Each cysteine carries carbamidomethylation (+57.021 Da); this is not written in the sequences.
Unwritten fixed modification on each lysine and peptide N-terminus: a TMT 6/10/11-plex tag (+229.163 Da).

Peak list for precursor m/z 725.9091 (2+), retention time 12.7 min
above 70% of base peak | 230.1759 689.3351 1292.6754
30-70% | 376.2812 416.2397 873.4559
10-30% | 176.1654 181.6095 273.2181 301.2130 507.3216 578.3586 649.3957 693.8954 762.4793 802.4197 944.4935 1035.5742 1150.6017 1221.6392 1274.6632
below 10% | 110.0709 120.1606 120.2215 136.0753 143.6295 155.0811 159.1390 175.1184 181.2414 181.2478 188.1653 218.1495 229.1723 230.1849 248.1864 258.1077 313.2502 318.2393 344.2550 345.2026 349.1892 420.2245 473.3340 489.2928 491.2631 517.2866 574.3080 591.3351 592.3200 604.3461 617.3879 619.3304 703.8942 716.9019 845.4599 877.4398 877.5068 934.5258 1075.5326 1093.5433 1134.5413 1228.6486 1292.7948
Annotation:
ion	m/z
y1 +K	376.2812
y2 +M	507.3216
y3 +A	578.3586
y4 +A	649.3957
y5 +I	762.4793
y6 +D	877.5068
y7 +G	934.5258
y8 +T	1035.5742
y9 +D	1150.6017
b1 +A	301.2130
b2 +D	416.2397
b3 +T	517.2866
b4 +G	574.3080
b5 +D	689.3351
b6 +I	802.4197
b7 +A	873.4559
b8 +A	944.4935
b9 +M	1075.5326
a1	273.2181
a3	489.2928
a7	845.4599
precursor-H2O^2+	716.9019
Sequence: ADTGDIAAMK
Reliability: 0.99
PTMs: only the fixed ones
Molecular formula: C56[13C]8H109N13[15N]2O20S
Calculated mass: 1449.7903 Da
Error: +9.2 ppm
Share of listed intensity explained: 53%
Protein match: Transaldolase B (talB, P0A871)
Cleavage: one end was not made by the enzyme
Order not fixed by the main ion series: none

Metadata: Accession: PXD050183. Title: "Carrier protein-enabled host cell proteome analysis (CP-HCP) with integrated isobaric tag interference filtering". The sample derives from Escherichia coli. The protease here was trypsin. Instrument: Orbitrap Fusion, HCD.